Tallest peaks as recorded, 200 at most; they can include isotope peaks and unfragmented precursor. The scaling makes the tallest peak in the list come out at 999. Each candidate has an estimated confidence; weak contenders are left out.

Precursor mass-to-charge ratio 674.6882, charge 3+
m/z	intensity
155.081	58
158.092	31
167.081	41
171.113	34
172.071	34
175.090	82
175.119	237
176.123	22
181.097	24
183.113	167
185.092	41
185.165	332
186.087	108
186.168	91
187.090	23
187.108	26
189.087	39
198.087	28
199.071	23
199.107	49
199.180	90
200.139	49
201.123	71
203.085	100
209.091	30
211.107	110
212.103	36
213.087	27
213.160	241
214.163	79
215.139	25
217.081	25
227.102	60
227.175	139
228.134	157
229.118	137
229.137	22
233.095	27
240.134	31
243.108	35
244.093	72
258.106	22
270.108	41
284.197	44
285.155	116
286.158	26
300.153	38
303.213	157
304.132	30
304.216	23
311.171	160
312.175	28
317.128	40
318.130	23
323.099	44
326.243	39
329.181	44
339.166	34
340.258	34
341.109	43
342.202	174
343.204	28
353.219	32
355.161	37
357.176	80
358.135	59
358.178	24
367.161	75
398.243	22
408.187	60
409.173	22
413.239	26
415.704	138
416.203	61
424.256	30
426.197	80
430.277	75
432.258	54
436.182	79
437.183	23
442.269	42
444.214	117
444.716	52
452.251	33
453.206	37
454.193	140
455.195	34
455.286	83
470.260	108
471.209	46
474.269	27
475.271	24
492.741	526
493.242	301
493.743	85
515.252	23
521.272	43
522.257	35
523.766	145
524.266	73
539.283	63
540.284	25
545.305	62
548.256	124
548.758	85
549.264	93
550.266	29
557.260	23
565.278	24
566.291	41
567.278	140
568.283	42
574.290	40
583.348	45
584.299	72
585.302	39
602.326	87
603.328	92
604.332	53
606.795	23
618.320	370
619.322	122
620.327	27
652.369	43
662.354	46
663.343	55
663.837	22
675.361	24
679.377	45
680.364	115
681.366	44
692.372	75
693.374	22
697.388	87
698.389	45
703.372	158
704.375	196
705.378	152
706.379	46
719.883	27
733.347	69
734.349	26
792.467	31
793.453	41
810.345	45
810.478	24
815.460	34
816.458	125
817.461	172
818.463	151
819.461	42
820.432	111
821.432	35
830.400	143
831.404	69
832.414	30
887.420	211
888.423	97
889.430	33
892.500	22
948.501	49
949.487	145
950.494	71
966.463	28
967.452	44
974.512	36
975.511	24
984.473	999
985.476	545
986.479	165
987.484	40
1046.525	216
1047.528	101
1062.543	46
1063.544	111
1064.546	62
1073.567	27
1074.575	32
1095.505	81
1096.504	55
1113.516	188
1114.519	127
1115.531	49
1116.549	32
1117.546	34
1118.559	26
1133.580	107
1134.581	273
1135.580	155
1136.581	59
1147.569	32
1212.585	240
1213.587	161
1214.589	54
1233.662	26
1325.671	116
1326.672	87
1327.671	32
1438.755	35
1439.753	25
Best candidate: LNGADLLIVEPGPDGEEKR
How sure: 0.99
Elemental formula: C87H144N24O31
Calculated mass: 2021.0429 Da
Precursor mass error: -0.1 ppm
Bonds covered: 14 of 18
Protein match: Ribbon-helix-helix protein CopG domain-containing protein (SPO0881, Q5LV21)
Residues: 53-71
Observed mass: 2021.043 Da
Assignments: 984.473 y9 | 985.476 y9 iso1 | 492.741 y9++ | 618.320 y5 | 185.165 internal IV-CO | 493.242 y9++ iso1 | 213.160 internal IV | 1212.585 y11 | 175.119 y1 | 887.420 y8 | 1113.516 y10 | 342.202 internal DLL | 986.479 y9 iso2 | 1213.587 y11 iso1 | 228.134 b2 | 303.213 y2 | 830.400 y7 | 454.193 b5-NH3 | 567.278 b6-NH3 | 227.175 internal LL | 415.704 y7++ | 229.118 internal DL | 1114.519 y10 iso1 | 548.256 y10-H2O++ | 619.322 y5 iso1 | 444.214 y8++ | 1325.671 y12 | 285.155 b3 | 680.364 b7-NH3 | 211.107 b2-NH3 | 888.423 y8 iso1 | 549.264 y10-H2O++ iso2 | 186.168 internal IV-CO iso1 | 199.180 internal LL-CO | 697.388 b7 | 1326.672 y12 iso1 | 493.743 y9++ iso2 | 548.758 y10-H2O++ iso1 | 455.286 internal DLLI | 1095.505 y10-H2O | 357.176 internal GADL | 214.163 internal IV iso1 | 367.161 internal PGPD | 584.299 b6 | 244.093 internal GAD | 201.123 internal DL-CO | 831.404 y7 iso1 | 733.347 y6 | 416.203 y7++ iso1 | 227.102 internal EP | 358.135 internal NGAD | 155.081 internal PG | 1096.504 y10-H2O iso1 | 663.343 y12++ | 1214.589 y11 iso2 | 432.258 y3 | 444.716 y8++ iso1 | 199.107 internal EP-CO | 1115.531 y10 iso2 | 200.139 a2 | 698.389 b7 iso1 | 679.377 b7-H2O | 681.366 b7-NH3 iso1 | 967.452 y9-NH3 | 568.283 b6-NH3 iso1 | 566.291 b6-H2O | 270.108 internal GPD | 185.092 internal PD-CO | 987.484 y9 iso3 | 585.302 b6 iso1 | 326.243 internal LIV | 300.153 internal ADL | 453.206 b5-H2O | 1438.755 y13 | 243.108 internal NGA | 340.258 internal LLI | 455.195 b5-NH3 iso1 | 172.071 internal NG | 339.166 b4-NH3 | 889.430 y8 iso2 | 1327.671 y12 iso2 | 792.467 b8-H2O | 158.092 y1-NH3 | 832.414 y7 iso2 | 209.091 internal EP-H2O | 343.204 internal DLL iso1 | 966.463 y9-H2O | 213.087 internal PD | 719.883 y13++ | 620.327 y5 iso2 | 734.349 y6 iso1 | 286.158 b3 iso1 | 413.239 internal ADLL | 1439.753 y13 iso1 | 358.178 internal GADL iso1 | 810.478 b8 | 304.216 y2 iso1 | 557.260 y10++ | 606.795 y11++ | 176.123 y1 iso1 | 229.137 b2 iso1

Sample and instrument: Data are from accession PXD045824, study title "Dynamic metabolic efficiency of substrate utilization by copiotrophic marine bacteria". The study covers Alteromonas macleodii and Ruegeria pomeroyi DSS-3. Experimental condition: strain: DSS-3; material: cells; medium: glucose + acetate. Enzymatic digestion was performed using trypsin. The instrument used was Orbitrap Fusion.